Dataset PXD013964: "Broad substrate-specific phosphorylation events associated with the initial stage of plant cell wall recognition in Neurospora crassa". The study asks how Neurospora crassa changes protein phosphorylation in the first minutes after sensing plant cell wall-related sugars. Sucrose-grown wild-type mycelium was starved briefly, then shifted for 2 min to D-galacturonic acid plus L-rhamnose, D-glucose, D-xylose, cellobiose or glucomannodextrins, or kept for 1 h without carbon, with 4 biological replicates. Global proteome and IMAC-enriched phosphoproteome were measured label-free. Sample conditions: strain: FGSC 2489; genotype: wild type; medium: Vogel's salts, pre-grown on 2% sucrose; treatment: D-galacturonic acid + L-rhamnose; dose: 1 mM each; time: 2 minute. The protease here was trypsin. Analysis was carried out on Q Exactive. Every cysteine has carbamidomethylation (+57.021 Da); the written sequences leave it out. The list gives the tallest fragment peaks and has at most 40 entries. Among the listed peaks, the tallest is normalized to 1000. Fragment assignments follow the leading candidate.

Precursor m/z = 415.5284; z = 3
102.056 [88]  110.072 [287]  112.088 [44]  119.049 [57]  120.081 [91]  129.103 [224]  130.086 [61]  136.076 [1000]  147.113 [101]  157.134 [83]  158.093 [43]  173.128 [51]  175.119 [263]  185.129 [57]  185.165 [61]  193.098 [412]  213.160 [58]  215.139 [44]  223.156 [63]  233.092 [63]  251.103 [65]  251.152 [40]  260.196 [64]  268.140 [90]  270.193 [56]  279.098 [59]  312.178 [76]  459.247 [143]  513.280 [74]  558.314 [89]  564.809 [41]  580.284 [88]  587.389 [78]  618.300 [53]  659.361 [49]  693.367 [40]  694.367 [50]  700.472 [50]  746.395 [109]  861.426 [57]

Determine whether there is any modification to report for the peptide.
No modifications to list.

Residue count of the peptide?
10 residues.

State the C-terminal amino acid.
R, arginine.

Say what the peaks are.
Y immonium 136.076
a2 193.098
H immonium 110.072
y1 175.119
y3 459.247
y6 746.395
F immonium 120.081
y4 558.314
y2 312.178
internal YD-CO 251.103
internal YD 279.098
y7 861.426
y5 659.361
R-NH3 immonium 112.088
y1-NH3 158.093

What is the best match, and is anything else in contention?
GYYDSTVFHR (prob. 0.99)

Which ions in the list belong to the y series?
y1, y2, y3, y4, y5, y6 and y7.